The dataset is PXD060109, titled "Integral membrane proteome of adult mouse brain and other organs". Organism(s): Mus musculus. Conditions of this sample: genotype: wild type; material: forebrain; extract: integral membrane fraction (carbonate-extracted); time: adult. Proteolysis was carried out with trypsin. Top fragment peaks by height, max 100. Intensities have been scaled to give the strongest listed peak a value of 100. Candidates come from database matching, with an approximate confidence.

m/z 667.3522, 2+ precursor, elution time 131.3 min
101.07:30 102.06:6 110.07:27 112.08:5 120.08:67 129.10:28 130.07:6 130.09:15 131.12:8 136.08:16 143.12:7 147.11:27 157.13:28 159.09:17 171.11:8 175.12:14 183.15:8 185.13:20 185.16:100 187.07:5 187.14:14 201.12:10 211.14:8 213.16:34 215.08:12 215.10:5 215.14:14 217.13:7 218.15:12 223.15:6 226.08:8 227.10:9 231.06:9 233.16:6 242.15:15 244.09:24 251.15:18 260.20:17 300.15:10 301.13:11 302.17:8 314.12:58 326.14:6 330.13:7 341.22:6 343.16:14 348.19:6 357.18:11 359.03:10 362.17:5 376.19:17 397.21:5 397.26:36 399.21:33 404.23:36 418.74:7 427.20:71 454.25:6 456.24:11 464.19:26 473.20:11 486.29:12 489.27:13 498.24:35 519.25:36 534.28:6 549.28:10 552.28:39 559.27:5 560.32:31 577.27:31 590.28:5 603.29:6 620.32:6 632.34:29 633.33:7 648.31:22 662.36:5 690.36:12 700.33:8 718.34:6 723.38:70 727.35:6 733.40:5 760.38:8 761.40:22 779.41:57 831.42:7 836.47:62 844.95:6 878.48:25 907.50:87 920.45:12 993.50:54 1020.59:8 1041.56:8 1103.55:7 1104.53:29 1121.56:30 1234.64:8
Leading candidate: C[+39.9949]VALAIYYHIK, probability 70%
What each peak is:
147.11 y1
260.20 y2
397.26 y3
560.32 y4
723.38 y5
836.47 y6
418.74 y6^2+
907.50 y7
454.25 y7^2+
1020.59 y8
314.12 b3
427.20 b4
498.24 b5
129.10 y1-H2O
130.09 y1-NH3
215.08 a2
399.21 a4
348.19 int. AIY
464.19 int. YYH
577.27 int. IYYH
110.07 immonium H
136.08 immonium Y